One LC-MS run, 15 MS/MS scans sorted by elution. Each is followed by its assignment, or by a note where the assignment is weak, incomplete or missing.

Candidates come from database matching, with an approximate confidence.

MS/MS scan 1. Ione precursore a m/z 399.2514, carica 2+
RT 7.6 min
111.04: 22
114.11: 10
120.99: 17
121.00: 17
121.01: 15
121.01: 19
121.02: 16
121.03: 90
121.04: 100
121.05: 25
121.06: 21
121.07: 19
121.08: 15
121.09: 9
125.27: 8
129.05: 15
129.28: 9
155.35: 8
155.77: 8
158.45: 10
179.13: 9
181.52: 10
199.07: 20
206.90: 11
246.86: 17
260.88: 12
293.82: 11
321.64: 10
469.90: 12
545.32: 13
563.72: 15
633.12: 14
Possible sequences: no peptide assigned

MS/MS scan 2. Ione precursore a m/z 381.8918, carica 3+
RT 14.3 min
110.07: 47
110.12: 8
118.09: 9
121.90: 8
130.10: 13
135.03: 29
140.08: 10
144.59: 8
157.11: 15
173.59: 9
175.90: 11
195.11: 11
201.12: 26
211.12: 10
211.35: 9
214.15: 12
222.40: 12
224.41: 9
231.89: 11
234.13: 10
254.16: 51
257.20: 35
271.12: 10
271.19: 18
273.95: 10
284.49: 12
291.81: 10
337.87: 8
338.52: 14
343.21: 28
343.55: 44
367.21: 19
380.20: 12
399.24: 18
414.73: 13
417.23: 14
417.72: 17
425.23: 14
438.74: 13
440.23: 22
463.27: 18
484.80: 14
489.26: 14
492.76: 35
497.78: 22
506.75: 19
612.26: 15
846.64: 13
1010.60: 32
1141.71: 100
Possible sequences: unassigned

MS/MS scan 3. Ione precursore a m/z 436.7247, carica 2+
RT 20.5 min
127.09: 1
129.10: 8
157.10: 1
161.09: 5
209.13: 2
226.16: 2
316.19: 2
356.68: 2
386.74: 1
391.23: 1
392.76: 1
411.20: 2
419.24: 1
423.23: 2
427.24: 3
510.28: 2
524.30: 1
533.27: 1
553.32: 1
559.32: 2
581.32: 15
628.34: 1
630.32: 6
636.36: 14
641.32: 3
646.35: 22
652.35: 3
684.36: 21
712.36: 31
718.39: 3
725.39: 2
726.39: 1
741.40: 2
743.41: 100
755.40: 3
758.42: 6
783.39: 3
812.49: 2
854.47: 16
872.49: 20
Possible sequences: no confident match

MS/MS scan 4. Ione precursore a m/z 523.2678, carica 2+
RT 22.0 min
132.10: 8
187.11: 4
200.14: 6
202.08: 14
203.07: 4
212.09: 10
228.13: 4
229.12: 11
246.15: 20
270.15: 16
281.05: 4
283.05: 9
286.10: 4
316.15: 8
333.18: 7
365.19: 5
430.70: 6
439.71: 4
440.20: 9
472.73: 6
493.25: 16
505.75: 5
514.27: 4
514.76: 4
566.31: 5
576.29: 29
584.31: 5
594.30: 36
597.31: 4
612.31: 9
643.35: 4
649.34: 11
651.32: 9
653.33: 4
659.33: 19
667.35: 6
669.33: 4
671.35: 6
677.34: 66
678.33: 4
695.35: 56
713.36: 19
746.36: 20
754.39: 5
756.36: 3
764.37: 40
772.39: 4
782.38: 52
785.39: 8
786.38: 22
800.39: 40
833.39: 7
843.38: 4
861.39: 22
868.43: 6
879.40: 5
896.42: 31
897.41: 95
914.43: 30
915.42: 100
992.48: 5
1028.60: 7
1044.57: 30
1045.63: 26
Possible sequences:
  EPRQTTSNL, 90%
Precursor mass error: +1.0 ppm
Bonds covered: 4 of 8
Peaks accounted for: {"b8-NH3": 897.41, "b6-H2O": 695.35, "b7-H2O": 782.38, "b7": 800.39, "b5-H2O": 594.30, "b8-H2O": 896.42, "b8": 914.43, "y2": 246.15, "b6": 713.36, "b4-H2O": 493.25, "int SN": 202.08, "y2-NH3": 229.12, "b5": 612.31, "y1": 132.10, "y3-NH3": 316.15, "y3": 333.18, "int PRQTTS": 671.35, "b3-H2O": 365.19, "a5": 584.31, "y2-H2O": 228.13, "a7": 772.39, "precursor-NH3^2": 514.76}

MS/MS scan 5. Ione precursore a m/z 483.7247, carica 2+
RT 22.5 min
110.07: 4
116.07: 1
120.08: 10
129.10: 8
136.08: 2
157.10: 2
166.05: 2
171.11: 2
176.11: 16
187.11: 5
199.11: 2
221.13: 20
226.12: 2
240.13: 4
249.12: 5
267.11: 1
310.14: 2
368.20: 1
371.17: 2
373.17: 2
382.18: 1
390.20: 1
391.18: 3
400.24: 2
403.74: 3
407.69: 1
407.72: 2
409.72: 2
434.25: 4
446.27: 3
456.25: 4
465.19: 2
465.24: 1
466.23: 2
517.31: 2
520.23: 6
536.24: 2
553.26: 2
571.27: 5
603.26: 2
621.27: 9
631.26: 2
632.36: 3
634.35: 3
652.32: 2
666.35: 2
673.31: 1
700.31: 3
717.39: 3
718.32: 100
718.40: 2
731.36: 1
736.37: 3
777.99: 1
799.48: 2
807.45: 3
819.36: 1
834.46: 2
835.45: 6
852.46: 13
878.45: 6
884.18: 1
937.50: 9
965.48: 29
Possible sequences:
  FTPTEKDE, 90%
Precursor mass error: +0.7 ppm
Bonds covered: 5 of 7
Peaks accounted for: {"y6": 718.32, "a2": 221.13, "immonium F": 120.08, "y5": 621.27, "y4": 520.23, "b2": 249.12, "int PTEKD": 571.27, "int PTEK": 456.25, "y6-H2O": 700.31, "y3": 391.18, "int TP-CO": 171.11, "y5-H2O": 603.26, "int TP": 199.11, "y3-H2O": 373.17, "y7": 819.36}

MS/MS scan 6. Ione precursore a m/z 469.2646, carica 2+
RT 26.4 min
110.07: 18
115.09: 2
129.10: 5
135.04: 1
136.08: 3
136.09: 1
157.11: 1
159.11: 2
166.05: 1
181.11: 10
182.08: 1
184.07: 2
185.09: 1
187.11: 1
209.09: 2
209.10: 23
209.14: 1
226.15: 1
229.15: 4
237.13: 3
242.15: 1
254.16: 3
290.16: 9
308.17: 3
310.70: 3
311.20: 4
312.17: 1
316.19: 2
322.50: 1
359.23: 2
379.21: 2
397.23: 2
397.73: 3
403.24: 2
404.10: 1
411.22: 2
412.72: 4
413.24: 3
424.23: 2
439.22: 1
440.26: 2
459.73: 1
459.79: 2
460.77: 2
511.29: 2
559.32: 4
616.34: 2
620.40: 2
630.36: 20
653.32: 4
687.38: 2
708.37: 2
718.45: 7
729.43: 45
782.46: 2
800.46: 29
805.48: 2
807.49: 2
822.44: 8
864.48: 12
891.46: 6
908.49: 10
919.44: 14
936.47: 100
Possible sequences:
  HAVAAAREL, 90%
Precursor mass error: +0.6 ppm
Bonds covered: 4 of 8
Peaks accounted for: {"y7": 729.43, "y8": 800.46, "b2": 209.10, "y6": 630.36, "immonium H": 110.07, "a2": 181.11, "b3-H2O": 290.16, "y5": 559.32, "b3": 308.17, "y8-H2O": 782.46, "b4": 379.21, "int AVA": 242.15}

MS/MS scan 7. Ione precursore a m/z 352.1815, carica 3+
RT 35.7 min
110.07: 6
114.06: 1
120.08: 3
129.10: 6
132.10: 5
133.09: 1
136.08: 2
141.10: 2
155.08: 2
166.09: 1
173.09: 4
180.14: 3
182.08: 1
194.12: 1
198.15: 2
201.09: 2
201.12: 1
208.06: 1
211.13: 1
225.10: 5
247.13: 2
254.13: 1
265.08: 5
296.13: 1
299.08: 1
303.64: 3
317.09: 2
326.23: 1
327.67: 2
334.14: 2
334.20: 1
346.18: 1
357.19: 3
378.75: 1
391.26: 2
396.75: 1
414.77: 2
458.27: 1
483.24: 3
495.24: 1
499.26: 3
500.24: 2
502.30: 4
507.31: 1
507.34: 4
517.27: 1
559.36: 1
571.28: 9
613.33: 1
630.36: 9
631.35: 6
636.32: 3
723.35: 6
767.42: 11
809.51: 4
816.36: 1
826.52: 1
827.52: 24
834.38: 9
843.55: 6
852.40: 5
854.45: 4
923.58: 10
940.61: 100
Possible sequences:
  AESHNRIDL, 90%
Precursor mass error: +2.2 ppm
Bonds covered: 5 of 8
Peaks accounted for: {"y6": 767.42, "y5": 630.36, "immonium H": 110.07, "y1": 132.10, "y7": 854.45, "a2": 173.09, "y8-H2O^2": 483.24, "y2": 247.13, "b2": 201.09, "y5-NH3": 613.33}

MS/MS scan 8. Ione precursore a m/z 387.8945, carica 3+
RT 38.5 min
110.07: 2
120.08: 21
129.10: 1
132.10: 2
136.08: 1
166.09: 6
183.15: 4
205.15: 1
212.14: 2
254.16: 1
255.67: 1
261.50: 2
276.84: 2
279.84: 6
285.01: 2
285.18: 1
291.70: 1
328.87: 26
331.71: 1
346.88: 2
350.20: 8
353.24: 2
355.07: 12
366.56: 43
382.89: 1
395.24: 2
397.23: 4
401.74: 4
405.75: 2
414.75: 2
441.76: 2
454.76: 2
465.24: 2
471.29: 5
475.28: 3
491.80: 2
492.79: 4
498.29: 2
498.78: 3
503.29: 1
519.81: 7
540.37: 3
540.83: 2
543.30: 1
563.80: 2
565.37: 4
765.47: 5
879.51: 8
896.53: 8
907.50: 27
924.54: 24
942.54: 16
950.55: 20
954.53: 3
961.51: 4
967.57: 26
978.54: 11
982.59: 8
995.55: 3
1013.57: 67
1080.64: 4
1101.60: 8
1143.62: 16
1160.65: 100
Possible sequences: unassigned

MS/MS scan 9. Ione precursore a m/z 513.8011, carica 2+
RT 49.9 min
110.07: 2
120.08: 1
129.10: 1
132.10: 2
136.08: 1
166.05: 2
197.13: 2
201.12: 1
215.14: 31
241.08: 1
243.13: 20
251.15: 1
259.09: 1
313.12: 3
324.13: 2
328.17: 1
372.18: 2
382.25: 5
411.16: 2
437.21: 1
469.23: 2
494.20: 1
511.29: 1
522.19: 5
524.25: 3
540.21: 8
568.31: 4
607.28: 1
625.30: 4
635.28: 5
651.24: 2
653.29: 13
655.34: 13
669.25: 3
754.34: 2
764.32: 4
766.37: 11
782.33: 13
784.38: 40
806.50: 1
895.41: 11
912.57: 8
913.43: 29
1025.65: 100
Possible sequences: none found
Part of the spectrum fits: IEESGEHII (2+), giving y1 132.10, b2 243.13, b3 372.18, y3 382.25, y4 511.29, y5 568.31, y6 655.34, b7 782.33, y7 784.38, b8 895.41, y8 913.43

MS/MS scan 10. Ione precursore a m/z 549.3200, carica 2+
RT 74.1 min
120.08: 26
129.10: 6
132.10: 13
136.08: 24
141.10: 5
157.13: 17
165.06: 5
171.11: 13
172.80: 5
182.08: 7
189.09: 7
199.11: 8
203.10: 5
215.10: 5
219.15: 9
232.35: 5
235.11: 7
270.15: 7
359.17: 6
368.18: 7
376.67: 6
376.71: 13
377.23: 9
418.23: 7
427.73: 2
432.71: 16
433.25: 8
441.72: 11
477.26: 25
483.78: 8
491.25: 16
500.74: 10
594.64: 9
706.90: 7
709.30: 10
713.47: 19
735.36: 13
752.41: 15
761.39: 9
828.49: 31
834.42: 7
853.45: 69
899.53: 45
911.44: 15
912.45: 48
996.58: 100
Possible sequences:
  TPADARIQIL, 98%
Precursor mass error: +1.3 ppm
Bonds covered: 6 of 9
Peaks accounted for: {"y9": 996.58, "b8": 853.45, "y8": 899.53, "y7": 828.49, "y6": 713.47, "y1": 132.10, "a2": 171.11, "b2": 199.11, "b9^2": 483.78, "b8-H2O^2": 418.23, "b3": 270.15}

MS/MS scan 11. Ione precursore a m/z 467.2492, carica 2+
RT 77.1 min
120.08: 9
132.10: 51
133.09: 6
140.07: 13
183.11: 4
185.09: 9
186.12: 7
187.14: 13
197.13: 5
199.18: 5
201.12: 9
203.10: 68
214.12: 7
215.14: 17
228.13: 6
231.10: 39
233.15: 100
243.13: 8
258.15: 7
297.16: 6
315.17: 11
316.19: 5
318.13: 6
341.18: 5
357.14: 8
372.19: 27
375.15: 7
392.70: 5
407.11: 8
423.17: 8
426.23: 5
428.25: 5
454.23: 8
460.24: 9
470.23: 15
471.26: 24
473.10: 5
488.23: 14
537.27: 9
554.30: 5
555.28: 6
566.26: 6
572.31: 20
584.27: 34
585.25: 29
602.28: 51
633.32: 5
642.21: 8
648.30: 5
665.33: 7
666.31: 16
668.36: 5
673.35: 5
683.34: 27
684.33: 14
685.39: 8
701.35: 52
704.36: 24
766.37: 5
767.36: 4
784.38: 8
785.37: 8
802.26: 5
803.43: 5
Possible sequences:
  TESGLNVTL, 98%
Precursor mass error: +2.5 ppm
Bonds covered: 7 of 8
Peaks accounted for: {"y2": 233.15, "a2": 203.10, "b7": 701.35, "b6": 602.28, "y1": 132.10, "b2": 231.10, "b6-H2O": 584.27, "b6-NH3": 585.25, "b7-H2O": 683.34, "int SGLN": 372.19, "y2-H2O": 215.14, "b5-H2O": 470.23, "b5": 488.23, "b7-NH3": 684.33, "int NVT": 315.17, "a5": 460.24, "int VT": 201.12, "b8-H2O": 784.38, "b8-NH3": 785.37, "y7-H2O": 685.39, "b4-H2O": 357.14, "int NV": 214.12, "b4": 375.15, "int NV-CO": 186.12, "int SGL": 258.15, "int LN": 228.13, "int NVT-H2O": 297.16, "b3": 318.13, "y4-H2O": 428.25, "a7": 673.35, "int VT-H2O": 183.11}

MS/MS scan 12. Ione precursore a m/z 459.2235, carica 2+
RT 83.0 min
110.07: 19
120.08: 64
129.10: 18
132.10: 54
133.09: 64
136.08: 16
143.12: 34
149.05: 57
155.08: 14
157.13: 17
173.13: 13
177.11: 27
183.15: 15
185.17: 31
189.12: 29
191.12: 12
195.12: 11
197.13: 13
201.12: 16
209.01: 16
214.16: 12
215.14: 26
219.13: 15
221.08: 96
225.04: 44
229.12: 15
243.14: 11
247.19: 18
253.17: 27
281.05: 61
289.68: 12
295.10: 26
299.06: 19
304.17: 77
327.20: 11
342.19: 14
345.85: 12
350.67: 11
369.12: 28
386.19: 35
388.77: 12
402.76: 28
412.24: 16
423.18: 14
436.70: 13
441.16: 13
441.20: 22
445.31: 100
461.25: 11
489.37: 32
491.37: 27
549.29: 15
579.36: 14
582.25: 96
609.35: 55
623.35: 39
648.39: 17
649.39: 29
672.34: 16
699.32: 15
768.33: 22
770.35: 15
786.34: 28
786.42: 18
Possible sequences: no reliable match

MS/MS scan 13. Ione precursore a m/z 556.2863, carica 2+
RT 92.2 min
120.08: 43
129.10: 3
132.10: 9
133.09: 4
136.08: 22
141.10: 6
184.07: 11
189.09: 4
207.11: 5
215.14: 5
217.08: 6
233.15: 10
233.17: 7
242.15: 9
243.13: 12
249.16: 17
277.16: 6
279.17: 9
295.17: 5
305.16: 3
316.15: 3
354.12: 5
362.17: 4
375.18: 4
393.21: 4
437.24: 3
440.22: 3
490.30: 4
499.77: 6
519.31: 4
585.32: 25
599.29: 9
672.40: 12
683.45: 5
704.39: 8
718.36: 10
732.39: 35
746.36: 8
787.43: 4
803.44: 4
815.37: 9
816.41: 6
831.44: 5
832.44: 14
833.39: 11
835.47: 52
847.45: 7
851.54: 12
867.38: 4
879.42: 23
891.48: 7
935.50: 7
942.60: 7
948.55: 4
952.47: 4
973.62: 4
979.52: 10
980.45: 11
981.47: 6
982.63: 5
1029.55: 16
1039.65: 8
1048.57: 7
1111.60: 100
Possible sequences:
  RSMPLFM[+15.9949]TL, 90%
Precursor mass error: +1.3 ppm
Bonds covered: 5 of 8
Peaks accounted for: {"immonium F": 120.08, "b6": 732.39, "b5": 585.32, "b7": 879.42, "y2": 233.15, "y1": 132.10, "a6": 704.39, "y2-H2O": 215.14, "y3-H2O": 362.17, "b3": 375.18, "b7^2": 440.22}

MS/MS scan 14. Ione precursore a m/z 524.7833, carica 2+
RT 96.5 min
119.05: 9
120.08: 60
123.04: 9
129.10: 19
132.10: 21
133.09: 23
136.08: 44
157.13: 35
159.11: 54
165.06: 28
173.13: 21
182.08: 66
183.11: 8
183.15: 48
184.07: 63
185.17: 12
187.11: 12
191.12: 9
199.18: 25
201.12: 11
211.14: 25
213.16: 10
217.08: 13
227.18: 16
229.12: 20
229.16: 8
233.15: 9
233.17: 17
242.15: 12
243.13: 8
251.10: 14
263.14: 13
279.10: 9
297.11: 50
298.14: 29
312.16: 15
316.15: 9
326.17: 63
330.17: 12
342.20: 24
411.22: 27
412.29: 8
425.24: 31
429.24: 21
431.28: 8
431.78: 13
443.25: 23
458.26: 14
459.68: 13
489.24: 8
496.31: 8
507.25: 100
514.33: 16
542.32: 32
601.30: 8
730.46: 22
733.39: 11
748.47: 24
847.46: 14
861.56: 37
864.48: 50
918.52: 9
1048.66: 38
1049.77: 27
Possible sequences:
  LLDTVPLDY, 98%
Precursor mass error: +3.1 ppm
Bonds covered: 6 of 8
Peaks accounted for: {"y4": 507.25, "y1": 182.08, "int PLD": 326.17, "y2": 297.11, "immonium Y": 136.08, "b5": 542.32, "b4-H2O": 425.24, "int DTV-H2O": 298.14, "a2": 199.18, "b3": 342.20, "b4": 443.25, "int LDTV": 429.24, "b2": 227.18, "a5": 514.33, "int LDT-H2O": 312.16, "int LDT": 330.17, "int DTV": 316.15, "y2-H2O": 279.10, "y4-H2O": 489.24}

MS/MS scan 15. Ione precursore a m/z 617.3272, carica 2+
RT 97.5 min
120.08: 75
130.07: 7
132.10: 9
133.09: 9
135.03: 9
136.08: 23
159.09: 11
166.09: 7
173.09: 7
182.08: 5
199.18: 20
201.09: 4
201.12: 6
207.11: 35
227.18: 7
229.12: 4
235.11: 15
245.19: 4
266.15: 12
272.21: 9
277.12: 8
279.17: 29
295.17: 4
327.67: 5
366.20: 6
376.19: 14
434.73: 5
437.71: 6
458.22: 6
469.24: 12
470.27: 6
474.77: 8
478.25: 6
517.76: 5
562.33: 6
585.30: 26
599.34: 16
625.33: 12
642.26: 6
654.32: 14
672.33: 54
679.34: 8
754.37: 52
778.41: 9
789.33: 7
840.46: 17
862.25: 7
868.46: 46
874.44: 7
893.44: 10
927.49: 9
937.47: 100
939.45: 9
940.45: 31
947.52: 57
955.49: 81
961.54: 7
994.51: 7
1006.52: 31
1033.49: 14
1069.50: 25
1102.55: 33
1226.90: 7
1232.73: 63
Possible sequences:
  REAIDSPVSFL, 95%
Precursor mass error: -0.2 ppm
Bonds covered: 6 of 10
Peaks accounted for: {"b9-H2O": 937.47, "b9": 955.49, "immonium F": 120.08, "b6": 672.33, "b8": 868.46, "int SF-CO": 207.11, "b10": 1102.55, "y2": 279.17, "b5": 585.30, "a8": 840.46, "int SF": 235.11, "b6-H2O": 654.32, "b7-H2O^2": 376.19, "b9-H2O^2": 469.24, "y1": 132.10, "a9": 927.49, "int EA-CO": 173.09, "b4": 470.27, "y3": 366.20, "int ID-CO": 201.12, "b9^2": 478.25, "y5": 562.33, "b6-H2O^2": 327.67, "b8^2": 434.73, "int EA": 201.09, "int ID": 229.12}

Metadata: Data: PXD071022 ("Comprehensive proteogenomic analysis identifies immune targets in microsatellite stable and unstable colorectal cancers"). The sample comes from Homo sapiens. Sample conditions: material: primary tumor tissue (colon); clinical group: colorectal adenocarcinoma; extract: HLA class I peptides (W6/32 immunoprecipitation). The analysis was done without digesting the sample with a protease. Mass spectrometer used: Orbitrap Ascend.